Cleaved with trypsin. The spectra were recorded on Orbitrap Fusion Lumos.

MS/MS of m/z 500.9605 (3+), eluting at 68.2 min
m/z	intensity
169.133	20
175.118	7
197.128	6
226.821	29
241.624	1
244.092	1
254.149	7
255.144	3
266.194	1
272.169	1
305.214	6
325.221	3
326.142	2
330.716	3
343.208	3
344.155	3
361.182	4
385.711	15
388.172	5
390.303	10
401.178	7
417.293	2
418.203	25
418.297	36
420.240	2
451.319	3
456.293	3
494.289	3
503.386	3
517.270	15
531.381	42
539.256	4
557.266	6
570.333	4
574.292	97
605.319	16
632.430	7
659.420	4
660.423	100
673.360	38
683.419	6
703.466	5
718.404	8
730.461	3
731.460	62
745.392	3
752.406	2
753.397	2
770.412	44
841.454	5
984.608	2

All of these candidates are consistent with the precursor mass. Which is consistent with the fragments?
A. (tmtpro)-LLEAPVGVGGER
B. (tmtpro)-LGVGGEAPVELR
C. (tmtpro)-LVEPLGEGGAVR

Result: A, (tmtpro)-LLEAPVGVGGER. b and y ions that find a matching peak: 14 for A, 2 for B and 2 for C.

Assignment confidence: 99%
Assignments: 175.118 y1 | 361.182 y3 | 418.203 y4 | 517.270 y5 | 574.292 y6 | 673.360 y7 | 770.412 y8 | 385.711 y8 2+ | 841.454 y9 | 418.297 b1 | 531.381 b2 | 660.423 b3 | 731.460 b4 | 984.608 b7 | 344.155 y3-NH3 | 401.178 y4-NH3 | 557.266 y6-NH3 | 752.406 y8-H2O | 390.303 a1 | 503.386 a2 | 632.430 a3 | 703.466 a4 | 169.133 internal PV-CO | 197.128 internal PV | 244.092 internal GGE | 254.149 internal PVG | 305.214 tag ion
Likely co-fragmented peptide: (tmtpro)-DGQIVLNIAPR/3 at m/z 500.63, with 272.169 y2 | 343.208 y3 | 456.293 y4 | 570.333 y5 | 605.319 b3 | 683.419 y6 | 718.404 b4